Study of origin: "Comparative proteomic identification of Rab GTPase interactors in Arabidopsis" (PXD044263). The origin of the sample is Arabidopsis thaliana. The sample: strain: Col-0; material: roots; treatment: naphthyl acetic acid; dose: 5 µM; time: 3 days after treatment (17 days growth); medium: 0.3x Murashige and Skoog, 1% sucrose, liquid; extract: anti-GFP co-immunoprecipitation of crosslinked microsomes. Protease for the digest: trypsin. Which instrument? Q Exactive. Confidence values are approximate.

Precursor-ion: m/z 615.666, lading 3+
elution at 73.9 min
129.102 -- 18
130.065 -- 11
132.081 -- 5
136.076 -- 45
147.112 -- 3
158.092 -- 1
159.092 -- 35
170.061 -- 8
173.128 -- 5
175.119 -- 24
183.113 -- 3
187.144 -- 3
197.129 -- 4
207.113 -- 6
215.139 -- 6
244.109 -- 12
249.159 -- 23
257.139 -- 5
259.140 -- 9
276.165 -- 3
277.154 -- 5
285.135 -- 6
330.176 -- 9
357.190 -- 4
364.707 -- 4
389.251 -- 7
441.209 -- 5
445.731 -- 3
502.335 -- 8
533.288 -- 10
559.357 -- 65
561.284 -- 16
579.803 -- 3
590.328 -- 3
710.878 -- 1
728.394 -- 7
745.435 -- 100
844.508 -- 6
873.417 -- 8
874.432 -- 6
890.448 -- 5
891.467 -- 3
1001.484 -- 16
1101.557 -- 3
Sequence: YLFHPTNQVWGLITR, probability 0.99
Elemental formula: C88H129N23O21
Monoisotopic mass: 1843.9733 Da
Backbone bonds with an ion: 10 of 14
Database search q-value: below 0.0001
Marked peaks: 745.435: y6, 559.357: y5, 136.076: Imm-Y, 159.092: Imm-W, 175.119: y1, 249.159: a2, 561.284: b4, 1001.484: b8, 244.109: int. WG, 533.288: a4, 873.417: b7, 502.335: y4, 389.251: y3, 285.135: int. FH, 844.508: y7, 215.139: int. IT, 441.209: int. PTNQ, 277.154: b2, 257.139: int. FH-CO, 197.129: int. IT-H2O, 357.190: int. WGL, 364.707: y6-NH3^2+, 276.165: y2, 187.144: int. IT-CO, 158.092: y1-NH3